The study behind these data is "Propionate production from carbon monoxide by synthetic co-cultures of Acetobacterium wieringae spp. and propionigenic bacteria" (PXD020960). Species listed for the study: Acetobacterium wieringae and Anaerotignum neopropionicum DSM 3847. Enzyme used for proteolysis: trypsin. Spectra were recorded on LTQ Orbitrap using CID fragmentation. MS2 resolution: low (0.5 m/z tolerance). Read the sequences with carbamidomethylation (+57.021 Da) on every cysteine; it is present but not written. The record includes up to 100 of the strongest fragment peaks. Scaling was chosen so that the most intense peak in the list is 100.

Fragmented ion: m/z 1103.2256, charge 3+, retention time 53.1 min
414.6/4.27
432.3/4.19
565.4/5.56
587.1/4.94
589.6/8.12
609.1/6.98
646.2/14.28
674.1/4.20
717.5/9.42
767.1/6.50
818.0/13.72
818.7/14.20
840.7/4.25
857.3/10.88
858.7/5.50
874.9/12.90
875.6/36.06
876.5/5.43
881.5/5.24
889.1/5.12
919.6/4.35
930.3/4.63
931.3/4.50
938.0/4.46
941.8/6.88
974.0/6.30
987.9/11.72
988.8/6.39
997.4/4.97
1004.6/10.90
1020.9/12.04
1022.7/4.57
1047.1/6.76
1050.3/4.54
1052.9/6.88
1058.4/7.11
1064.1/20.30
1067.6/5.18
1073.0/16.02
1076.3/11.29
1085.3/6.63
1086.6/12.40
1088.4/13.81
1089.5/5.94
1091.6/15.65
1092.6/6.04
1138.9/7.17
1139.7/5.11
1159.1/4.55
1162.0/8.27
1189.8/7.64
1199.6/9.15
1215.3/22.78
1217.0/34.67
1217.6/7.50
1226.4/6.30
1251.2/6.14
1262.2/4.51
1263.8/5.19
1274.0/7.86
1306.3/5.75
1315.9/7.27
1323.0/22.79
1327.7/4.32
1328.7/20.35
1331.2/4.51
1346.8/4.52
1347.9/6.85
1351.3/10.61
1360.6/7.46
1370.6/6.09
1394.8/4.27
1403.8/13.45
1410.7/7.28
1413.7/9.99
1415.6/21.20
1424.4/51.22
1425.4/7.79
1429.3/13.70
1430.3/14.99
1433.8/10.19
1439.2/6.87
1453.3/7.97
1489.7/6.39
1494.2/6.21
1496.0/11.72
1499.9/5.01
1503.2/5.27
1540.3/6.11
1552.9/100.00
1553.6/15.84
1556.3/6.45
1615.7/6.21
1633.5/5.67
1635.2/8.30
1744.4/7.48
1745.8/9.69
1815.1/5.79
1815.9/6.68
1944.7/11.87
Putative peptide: VMVLPNLYGDILTDEAAEFQGGVGTAGSANIGK
Confidence in the match: 99%
PTMs: none
Chemical formula: C145H231N37O49S
Matched intensity: 42%
Stretches of unproven order: V1-V3, L4-N6, L7-Y8, G9-L12, T13-E15, F19-Q20, G21-V23, G24-T25, G32-K33
Fragment annotation: y6+ = 589.6, y7+ = 646.2, y8+ = 717.5, y18++ = 818.0, y10-H2O+ = 857.3, y10+ = 875.6, y10+ iso1 = 876.5, y13+ = 1088.4, y13+ iso1 = 1089.5, y25++ = 1189.8, y14-NH3+ = 1199.6, b23++ = 1217.0, y27++ = 1327.7, b12+ = 1328.7, b27-H2O++ = 1351.3, b28++ = 1403.8, y29-H2O++ = 1424.4, b29-H2O++ = 1430.3, b29++ = 1439.2, y30++ = 1489.7, b30++ = 1496.0, b31++ = 1552.9, y19-H2O+ = 1745.8, b17+ = 1815.9, b18+ = 1944.7